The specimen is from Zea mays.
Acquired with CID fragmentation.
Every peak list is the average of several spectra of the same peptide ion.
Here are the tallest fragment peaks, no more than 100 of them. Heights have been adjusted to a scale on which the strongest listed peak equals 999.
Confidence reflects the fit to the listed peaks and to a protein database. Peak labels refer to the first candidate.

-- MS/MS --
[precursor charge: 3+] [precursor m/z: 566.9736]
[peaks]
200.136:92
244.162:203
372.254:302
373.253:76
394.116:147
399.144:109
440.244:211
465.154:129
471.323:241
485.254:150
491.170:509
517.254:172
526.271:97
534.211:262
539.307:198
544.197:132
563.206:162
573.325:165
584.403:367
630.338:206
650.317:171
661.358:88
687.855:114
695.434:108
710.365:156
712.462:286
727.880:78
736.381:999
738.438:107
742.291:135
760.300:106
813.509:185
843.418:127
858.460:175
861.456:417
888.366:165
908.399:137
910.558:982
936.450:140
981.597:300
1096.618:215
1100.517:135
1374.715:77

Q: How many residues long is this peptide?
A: It contains 15 residues.

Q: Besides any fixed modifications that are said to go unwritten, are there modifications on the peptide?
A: No, nothing to report.

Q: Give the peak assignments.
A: 244.162 [y2]; 372.254 [y3]; 471.323 [y4]; 584.403 [y5]; 712.462 [y6]; 813.509 [y7]; 910.558 [y8]; 981.597 [y9]; 1096.618 [y10]; 630.338 [y11^2]; 1374.715 [y12]; 687.855 [y12^2]; 736.381 [y13^2]; 695.434 [y6-NH3]; 200.136 [a2]; 394.116 [DYD internal]; 440.244 [PTQL internal]; 465.154 [DYDA internal]; 491.170 [PDYD internal]; 539.307 [PTQLV internal]; 373.253 [y3 iso1]

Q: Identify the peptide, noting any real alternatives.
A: NIPDYDAPTQLVKPK
Posterior probability: 99%
Other possibilities: nothing close

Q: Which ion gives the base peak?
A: The signal at m/z 736.381 corresponds to y13^2, namely the last 13 residues (PDYDAPTQLVKPK), charge 2+.